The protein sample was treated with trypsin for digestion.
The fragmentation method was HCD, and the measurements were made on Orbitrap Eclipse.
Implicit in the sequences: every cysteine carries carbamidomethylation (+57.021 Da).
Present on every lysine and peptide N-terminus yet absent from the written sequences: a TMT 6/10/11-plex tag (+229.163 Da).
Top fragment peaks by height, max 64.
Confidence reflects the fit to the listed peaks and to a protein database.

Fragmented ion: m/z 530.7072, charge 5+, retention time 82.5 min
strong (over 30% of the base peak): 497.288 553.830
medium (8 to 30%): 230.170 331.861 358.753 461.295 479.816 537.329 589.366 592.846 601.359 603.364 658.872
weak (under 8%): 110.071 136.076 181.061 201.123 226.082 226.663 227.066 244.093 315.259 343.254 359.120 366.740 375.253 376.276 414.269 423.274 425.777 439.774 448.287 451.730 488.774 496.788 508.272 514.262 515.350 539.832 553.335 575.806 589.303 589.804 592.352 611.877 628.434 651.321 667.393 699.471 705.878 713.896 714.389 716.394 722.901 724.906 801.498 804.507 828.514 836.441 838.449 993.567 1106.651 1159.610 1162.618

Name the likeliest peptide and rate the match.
{"IHLREDLVQDQDLEAIRK": "near certain, 99%"}

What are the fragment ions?
376.28 is y1, 358.75 is y4²⁺, 423.27 is y5²⁺, 479.82 is y6²⁺, 537.33 is y7²⁺, 601.36 is y8²⁺, 658.87 is y9²⁺, 722.90 is y10²⁺, 343.25 is b1, 375.25 is b4²⁺, 439.77 is b5²⁺, 993.57 is b6, 497.29 is b6²⁺, 331.86 is b6³⁺, 1106.65 is b7, 553.83 is b7²⁺, 603.36 is b8²⁺, 667.39 is b9²⁺, 724.91 is b10²⁺, 515.35 is y2-NH3, 628.43 is y3-NH3, 699.47 is y4-NH3, 828.51 is y5-NH3, 414.27 is y5-H2O²⁺, 592.35 is y8-H2O²⁺, 592.85 is y8-NH3²⁺, 713.90 is y10-H2O²⁺, 714.39 is y10-NH3²⁺, 366.74 is b4-NH3²⁺, 488.77 is b6-NH3²⁺, 716.39 is b10-NH3²⁺, 315.26 is a1, 244.09 is QD internal, 359.12 is DQD internal, 514.26 is LRED internal, 110.07 is H immonium, 230.17 is intact tag

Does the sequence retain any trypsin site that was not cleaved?
The peptide has 2, after R4 and R17.